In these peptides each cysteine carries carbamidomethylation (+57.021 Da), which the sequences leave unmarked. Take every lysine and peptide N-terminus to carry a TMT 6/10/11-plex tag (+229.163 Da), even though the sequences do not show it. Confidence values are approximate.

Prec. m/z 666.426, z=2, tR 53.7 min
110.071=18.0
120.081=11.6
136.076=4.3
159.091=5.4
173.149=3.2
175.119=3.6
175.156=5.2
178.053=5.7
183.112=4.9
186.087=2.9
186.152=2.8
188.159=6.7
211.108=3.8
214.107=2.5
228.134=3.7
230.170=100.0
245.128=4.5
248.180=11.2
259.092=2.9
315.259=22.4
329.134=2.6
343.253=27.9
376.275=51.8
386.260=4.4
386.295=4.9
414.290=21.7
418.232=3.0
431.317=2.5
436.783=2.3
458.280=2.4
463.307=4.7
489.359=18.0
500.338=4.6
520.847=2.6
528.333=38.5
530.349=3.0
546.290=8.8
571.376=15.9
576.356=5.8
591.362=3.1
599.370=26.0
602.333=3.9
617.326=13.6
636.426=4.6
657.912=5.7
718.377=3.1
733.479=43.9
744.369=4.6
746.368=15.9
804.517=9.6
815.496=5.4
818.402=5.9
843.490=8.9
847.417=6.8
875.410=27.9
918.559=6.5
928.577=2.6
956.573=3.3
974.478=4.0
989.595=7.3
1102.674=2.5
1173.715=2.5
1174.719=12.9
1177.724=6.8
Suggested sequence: LANAPFIK 0.99
Elemental formula: C58[13C]8H108N12[15N]2O14; Calculated monoisotopic mass: 1330.8379 Da; Intensity explained: 65%; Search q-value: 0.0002; Measured neutral mass: 1330.837 Da
Explained peaks: 376.275 = y1; 489.359 = y2; 636.426 = y3; 733.479 = y4; 804.517 = y5; 918.559 = y6; 989.595 = y7; 343.253 = b1; 414.290 = b2; 528.333 = b3; 599.370 = b4; 843.490 = b6; 956.573 = b7; 315.259 = a1; 386.295 = a2; 500.338 = a3; 571.376 = a4; 815.496 = a6; 928.577 = a7; 657.912 = prec-NH3++; 186.087 = AN internal; 245.128 = PF internal; 120.081 = imm F; 230.170 = cleaved tag

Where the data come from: Digest: trypsin.